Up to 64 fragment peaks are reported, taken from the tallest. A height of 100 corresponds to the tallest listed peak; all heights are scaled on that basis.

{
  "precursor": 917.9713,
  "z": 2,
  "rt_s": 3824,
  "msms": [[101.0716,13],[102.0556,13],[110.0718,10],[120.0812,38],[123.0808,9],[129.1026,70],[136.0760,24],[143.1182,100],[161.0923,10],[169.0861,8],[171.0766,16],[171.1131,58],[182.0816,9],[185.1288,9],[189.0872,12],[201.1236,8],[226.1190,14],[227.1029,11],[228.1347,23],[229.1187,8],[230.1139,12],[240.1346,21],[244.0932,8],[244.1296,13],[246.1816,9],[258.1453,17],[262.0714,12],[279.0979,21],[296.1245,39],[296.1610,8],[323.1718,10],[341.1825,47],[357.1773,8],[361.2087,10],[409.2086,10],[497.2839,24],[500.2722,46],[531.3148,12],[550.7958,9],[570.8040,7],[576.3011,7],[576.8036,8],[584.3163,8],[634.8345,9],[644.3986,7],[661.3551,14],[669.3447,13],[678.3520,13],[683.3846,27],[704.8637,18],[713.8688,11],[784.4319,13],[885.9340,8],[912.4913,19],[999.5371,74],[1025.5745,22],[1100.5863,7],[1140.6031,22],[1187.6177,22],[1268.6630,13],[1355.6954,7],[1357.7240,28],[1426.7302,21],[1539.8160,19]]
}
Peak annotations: y1+ +Y (182.0816), y2+ +N (296.1245), y3+ +L (409.2086), b5+ (497.2839), b6+ +S (584.3163), b7+ +V (683.3846), b8+ +T (784.4319), b9+ +Q (912.4913), b10+ +L (1025.5745), b11+ +D (1140.6031), b11++ (570.8040), b12+ +Q (1268.6630), b12++ (634.8345), b13+ +S (1355.6954), b13++ (678.3520), b14+ +A (1426.7302), b14++ (713.8688), b15+ +L (1539.8160), y2-NH3+ (279.0979), b13-H2O++ (669.3447), b14-H2O++ (704.8637), int. GPVS (341.1825), int. QLD (357.1773), immonium Q (101.0716), immonium Y (136.0760)
Top hit: SRGPVSVTQLDQSALNY
Conf.: almost certain, 99%
Calculated monoisotopic mass: 1833.9221 Da; Share of listed intensity explained: 36%; Bonds covered: 12 of 16; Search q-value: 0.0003; Residues the ladder does not order: S1-V5

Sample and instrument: Sample: Mus musculus. Digestion enzyme: none used. Fragmentation technique: HCD.